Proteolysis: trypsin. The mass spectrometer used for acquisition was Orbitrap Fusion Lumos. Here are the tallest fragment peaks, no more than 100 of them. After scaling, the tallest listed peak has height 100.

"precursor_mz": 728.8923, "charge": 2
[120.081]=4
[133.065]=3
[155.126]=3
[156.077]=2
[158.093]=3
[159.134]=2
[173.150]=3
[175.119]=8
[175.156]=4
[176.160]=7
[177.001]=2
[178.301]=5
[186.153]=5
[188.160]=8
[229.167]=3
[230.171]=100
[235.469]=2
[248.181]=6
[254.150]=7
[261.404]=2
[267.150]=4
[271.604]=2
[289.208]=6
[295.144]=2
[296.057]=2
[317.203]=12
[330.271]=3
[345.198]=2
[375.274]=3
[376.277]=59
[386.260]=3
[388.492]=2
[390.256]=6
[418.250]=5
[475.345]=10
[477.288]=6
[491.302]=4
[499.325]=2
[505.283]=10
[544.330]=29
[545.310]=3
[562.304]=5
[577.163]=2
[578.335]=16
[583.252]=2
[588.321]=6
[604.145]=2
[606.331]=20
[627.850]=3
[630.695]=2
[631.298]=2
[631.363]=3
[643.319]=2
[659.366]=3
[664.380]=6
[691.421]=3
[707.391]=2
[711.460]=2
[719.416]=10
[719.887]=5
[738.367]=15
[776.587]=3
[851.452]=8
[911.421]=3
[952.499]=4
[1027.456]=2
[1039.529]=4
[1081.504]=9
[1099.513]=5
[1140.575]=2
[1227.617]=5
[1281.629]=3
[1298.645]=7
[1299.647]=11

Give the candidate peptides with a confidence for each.
- [+229.1629]-STSTIC[+57.0215]SDK[+229.1629] (confidence 99%)

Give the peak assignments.
376.277 y1, 491.302 y2, 578.335 y3, 738.367 y4, 851.452 y5, 952.499 y6, 1039.529 y7, 1140.575 y8, 317.203 b1, 418.250 b2, 505.283 b3, 606.331 b4, 719.416 b5, 1081.504 b8, 588.321 b4-H2O, 289.208 a1, 390.256 a2, 477.288 a3, 691.421 a5, 719.887 parent-H2O++, 230.171 cleaved tag

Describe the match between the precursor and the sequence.
m/z calculated: 728.8895. Resulting error: +3.8 ppm.

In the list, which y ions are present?
y1, y2, y3, y4, y5, y6, y7 and y8.